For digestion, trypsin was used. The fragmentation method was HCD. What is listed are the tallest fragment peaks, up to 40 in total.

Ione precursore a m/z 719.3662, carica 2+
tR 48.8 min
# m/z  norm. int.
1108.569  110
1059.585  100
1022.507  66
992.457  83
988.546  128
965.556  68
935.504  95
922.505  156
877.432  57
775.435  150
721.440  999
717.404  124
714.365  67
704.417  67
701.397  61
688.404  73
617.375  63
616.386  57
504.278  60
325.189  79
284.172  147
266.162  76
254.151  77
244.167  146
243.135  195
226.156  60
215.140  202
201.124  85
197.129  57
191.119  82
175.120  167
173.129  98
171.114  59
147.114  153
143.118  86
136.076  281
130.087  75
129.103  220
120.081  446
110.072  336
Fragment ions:
175.12 → y1 +R
504.28 → y4 +SEI
688.40 → y6 +AL
775.44 → y7 +S
922.51 → y8 +F
1108.57 → y10 +GE
201.12 → b2 +LS
173.13 → a2
120.08 → imm. F
First choice: LSEGEFSALSEIR (prob. 99%)
Modified residues: none | Elemental formula: C62H100N16O23 | Matched intensity: 24% | Residues the ladder does not order: L1-S2, G4-E5, A8-L9, S10-I12